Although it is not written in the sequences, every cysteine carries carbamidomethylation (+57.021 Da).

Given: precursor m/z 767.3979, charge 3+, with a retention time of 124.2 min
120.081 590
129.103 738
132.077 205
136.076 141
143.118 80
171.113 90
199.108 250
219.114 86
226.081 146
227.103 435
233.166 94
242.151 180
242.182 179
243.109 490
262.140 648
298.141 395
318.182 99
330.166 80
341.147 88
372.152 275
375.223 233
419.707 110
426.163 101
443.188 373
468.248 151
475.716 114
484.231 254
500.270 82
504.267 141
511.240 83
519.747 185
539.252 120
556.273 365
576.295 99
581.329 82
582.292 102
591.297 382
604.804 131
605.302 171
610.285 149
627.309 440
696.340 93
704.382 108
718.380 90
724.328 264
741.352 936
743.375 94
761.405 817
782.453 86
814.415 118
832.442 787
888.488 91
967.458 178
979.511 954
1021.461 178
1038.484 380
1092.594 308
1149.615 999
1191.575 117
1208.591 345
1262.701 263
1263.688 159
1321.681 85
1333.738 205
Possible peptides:
1) NQEALANPEALGLFAGLSELKD	99%
Formula: C101H162N26O35; Calculated monoisotopic mass: 2299.1696 Da; Mass error: +1.0 ppm; Intensity explained: 79%; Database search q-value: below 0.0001
Marked peaks:
120.081 → imm. F
143.118 → internal LG-CO
171.113 → internal LG
199.108 → internal PE-CO
219.114 → internal FA
226.081 → b_2-NH3
227.103 → internal PE
242.151 → internal ALG
243.109 → b_2
262.140 → y_2
298.141 → internal PEA
318.182 → internal GLF
330.166 → internal LSE
341.147 → internal NPE
372.152 → b_3
375.223 → y_3
426.163 → b_4-NH3
443.188 → b_4
468.248 → internal PEALG
504.267 → y_4
539.252 → b_5-NH3
556.273 → b_5
581.329 → internal PEALGL
591.297 → y_5
610.285 → b_6-NH3
627.309 → b_6
704.382 → y_6
724.328 → b_7-NH3
741.352 → b_7
761.405 → y_7
832.442 → y_8
979.511 → y_9
1021.461 → b_10-NH3
1038.484 → b_10
1092.594 → y_10
1149.615 → y_11
1191.575 → b_12-NH3
1208.591 → b_12
1262.701 → y_12
1321.681 → b_13
1333.738 → y_13

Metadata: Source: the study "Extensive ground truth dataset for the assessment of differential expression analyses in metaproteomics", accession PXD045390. Digestion: trypsin. Instrument = Orbitrap Exploris 480; fragmentation = HCD.